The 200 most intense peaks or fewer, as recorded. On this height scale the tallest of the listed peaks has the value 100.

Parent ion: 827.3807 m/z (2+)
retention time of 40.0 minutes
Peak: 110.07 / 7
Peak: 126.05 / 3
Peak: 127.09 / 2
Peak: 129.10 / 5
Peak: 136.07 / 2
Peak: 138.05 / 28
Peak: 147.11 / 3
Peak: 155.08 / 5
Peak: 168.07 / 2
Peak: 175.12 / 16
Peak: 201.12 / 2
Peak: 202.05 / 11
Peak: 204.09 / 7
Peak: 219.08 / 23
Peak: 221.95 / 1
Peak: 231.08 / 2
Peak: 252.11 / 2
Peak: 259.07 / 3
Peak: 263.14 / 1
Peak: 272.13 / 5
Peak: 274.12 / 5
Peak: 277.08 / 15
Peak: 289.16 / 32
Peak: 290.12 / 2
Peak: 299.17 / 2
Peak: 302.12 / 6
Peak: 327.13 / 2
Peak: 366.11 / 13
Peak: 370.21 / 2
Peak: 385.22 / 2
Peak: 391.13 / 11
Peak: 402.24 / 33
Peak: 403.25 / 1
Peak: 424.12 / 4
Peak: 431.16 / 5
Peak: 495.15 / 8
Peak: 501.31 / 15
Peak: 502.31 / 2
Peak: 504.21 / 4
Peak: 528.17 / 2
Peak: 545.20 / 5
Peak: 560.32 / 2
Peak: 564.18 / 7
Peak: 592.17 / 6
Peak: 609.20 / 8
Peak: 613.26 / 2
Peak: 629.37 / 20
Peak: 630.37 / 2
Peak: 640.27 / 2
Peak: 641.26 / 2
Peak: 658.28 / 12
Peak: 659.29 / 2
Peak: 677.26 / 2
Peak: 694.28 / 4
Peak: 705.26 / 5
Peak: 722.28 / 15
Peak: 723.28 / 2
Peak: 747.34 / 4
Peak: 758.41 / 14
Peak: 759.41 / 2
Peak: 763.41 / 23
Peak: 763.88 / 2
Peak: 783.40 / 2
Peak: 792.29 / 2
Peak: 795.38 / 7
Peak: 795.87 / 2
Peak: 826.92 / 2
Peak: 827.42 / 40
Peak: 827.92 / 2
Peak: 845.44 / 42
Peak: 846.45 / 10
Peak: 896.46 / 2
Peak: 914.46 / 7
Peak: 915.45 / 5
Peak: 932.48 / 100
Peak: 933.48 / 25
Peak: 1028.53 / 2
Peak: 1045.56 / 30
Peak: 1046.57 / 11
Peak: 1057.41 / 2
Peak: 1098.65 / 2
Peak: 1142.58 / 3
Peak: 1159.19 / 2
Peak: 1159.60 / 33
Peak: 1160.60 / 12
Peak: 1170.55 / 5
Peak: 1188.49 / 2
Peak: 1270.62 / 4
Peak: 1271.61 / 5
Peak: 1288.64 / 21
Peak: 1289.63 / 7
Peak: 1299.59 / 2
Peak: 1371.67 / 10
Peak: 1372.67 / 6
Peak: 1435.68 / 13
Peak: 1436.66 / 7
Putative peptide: AM(ox)M(ox)ENLSSEQVINR
Est. probability: 99%
Mods: oxidation on M2 and oxidation on M3
Calculated mass: 1652.7498 Da
Intensity explained: 76%
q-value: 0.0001
From protein: DNA-directed RNA polymerase subunit beta' (rpoC, Q9KV29)
Residues: 696-709
Organism: Vibrio cholerae
Measured neutral mass: 1652.747 Da
Residues whose order the peaks leave open: A1-M2
Fragment assignments: 932.48 y8, 845.44 y7, 402.24 y3, 1159.60 y10, 289.16 y2, 1045.56 y9, 933.48 y8 M+1, 219.08 b2, 1288.64 y11, 629.37 y5, 175.12 y1, 277.08 M(ox)E internal, 722.28 b6, 501.31 y4, 758.41 y6, 366.11 b3, 1435.68 y12, 1160.60 y10 M+1, 658.28 b6-CH4SO, 391.13 M(ox)EN internal, 1046.57 y9 M+1, 1371.67 y12-CH4SO, 846.45 y7 M+1, 495.15 b4, 609.20 b5, 795.38 p-CH4SO++, 1289.63 y11 M+1, 914.46 y8-H2O, 592.17 b5-NH3, 302.12 b3-CH4SO, 1372.67 y12-CH4SO M+1, 545.20 b5-CH4SO, 1271.61 y11-NH3, 431.16 b4-CH4SO, 272.13 y2-NH3, 915.45 y8-NH3, 155.08 b2-CH4SO, 705.26 b6-NH3, 504.21 M(ox)ENL internal, 1270.62 y11-H2O, 694.28 a6, 424.12 M(ox)M(ox)E internal, 1142.58 y10-NH3, 259.07 M(ox)E-H2O internal, 630.37 y5 M+1, 201.12 LS internal, 792.29 b7-NH3, 385.22 y3-NH3, 502.31 y4 M+1, 1028.53 y9-NH3, 659.29 b6-CH4SO M+1, 759.41 y6 M+1, 723.28 b6 M+1, 403.25 y3 M+1

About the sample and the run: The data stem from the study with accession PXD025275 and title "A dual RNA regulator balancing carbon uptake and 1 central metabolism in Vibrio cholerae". Sample organism: Vibrio cholerae O1 biovar El Tor str. N16961. Co-immunoprecipitation proteomics to identify proteins binding the small protein VcdP in Vibrio cholerae. Wild-type cells carrying an empty vector control or a SPA-tagged VcdP over-expression plasmid were pulled down with anti-FLAG antibody, in three replicates each. Conditions of this sample: material: cell lysate immunoprecipitate; genotype: wild type with SPA-tagged vcdP over-expression plasmid; treatment: anti-FLAG pull-down; medium: LB; time: mid-log phase. Protease: trypsin. Instrument: Q Exactive Plus, HCD.